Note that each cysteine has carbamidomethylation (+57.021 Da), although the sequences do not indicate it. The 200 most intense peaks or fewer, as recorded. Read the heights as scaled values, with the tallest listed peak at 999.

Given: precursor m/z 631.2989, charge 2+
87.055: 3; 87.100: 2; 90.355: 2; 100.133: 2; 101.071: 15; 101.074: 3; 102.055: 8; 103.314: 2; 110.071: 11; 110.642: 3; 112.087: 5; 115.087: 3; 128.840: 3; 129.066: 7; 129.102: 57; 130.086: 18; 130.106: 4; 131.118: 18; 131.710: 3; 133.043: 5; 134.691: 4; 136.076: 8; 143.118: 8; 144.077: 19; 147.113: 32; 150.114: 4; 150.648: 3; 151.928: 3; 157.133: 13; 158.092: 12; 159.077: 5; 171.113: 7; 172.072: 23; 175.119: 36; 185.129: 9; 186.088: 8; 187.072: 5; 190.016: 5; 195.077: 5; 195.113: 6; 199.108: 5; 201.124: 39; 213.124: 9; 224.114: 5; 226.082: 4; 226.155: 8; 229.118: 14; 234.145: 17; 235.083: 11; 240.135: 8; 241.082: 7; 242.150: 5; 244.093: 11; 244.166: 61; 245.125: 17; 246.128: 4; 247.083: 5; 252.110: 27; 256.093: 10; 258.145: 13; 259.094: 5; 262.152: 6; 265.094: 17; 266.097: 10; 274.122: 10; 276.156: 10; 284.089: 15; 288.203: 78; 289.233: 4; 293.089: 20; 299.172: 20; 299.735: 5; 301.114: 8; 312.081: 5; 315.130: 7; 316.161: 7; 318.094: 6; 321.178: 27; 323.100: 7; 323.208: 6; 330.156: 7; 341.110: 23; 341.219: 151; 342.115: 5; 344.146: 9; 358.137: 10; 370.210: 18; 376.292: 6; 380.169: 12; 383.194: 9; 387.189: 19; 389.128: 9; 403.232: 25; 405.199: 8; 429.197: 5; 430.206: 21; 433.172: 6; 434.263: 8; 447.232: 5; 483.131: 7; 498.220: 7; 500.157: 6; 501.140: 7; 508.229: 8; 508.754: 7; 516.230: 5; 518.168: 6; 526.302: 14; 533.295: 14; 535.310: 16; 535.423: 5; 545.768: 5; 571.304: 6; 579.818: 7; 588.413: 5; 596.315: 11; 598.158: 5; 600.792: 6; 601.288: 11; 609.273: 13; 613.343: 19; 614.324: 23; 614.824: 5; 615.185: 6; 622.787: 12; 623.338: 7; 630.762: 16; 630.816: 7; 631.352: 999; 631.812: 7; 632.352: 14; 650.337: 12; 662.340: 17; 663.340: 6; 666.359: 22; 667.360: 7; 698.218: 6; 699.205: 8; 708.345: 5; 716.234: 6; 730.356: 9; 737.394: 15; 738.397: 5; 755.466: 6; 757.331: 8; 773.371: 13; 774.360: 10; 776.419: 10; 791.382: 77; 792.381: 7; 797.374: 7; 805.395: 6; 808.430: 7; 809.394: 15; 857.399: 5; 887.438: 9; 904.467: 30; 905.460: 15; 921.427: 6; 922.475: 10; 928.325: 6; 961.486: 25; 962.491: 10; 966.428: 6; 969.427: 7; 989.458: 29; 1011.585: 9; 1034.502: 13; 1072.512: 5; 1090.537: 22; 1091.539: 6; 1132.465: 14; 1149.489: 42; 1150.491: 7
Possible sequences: {"[Acetyl]-EESKDIDN[Deamidated]LR": "confident"}
Molecular formula: C51H84N14O23
Intensity explained: 9%
Bonds covered: 6 of 9
Observed mass: 1260.583 Da
Explained peaks: 102.055 = immonium E | 112.087 = immonium R-17 | 158.092 = y1-17 | 175.119 = y1 | 288.203 = y2 | 403.232 = y3 | 498.220 = b4-18 | 516.230 = b4 | 545.768 = y9^2+ | 614.324 = y5-17 | 622.787 = p-17^2+ | 961.486 = y8 | 962.491 = y8 M+1 | 1072.512 = y9-18 | 1090.537 = y9 | 1091.539 = y9 M+1

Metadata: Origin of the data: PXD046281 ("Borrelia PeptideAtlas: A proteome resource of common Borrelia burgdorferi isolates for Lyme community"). Taxon: Borreliella burgdorferi. Recorded for this sample: run type: fraction series; strain: B31-5A4; extract: total proteome, high pH reversed-phase fractionation; fraction: fraction 4.